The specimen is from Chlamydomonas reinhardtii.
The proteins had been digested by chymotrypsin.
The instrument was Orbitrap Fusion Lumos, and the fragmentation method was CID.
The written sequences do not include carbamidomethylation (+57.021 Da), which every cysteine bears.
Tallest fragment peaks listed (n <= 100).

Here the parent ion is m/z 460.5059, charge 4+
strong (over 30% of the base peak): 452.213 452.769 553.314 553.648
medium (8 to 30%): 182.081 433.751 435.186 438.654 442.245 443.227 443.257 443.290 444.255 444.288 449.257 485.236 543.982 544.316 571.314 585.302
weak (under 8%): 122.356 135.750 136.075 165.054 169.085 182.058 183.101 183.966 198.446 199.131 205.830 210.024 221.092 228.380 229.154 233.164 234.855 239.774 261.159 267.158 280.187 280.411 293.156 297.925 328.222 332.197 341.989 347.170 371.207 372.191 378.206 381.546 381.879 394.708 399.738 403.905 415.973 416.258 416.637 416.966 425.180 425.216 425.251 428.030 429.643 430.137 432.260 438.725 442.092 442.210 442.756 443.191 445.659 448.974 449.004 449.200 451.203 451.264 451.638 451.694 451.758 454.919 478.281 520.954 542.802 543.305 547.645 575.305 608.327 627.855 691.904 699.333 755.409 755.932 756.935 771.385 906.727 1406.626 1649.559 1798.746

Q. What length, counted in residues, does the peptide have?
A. Peptide length = 15 residues.

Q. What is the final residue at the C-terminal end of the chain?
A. Y, tyrosine.

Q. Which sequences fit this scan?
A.
- VKRDELTLEGIKQFY (0.99)

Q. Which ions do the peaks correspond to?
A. 136.075 immonium Y | 182.081 y1 | 293.156 y4^2 | 378.206 y6^2 | 478.281 b8^2 | 542.802 b9^2 | 543.305 b9^2 isotope | 553.314 b14^3 | 553.648 b14^3 isotope | 571.314 b10^2 | 585.302 y4 | 627.855 b11^2 | 691.904 b12^2 | 755.409 y6 | 755.932 b13^2

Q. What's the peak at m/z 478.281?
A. The ion observed at m/z 478.281 is b8^2. It represents the first 8 residues (VKRDELTL), charge 2+.

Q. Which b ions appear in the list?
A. b8, b9, b10, b11, b12, b13 and b14.

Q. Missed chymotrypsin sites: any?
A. Total missed: 3 (after L6, L8 and F14).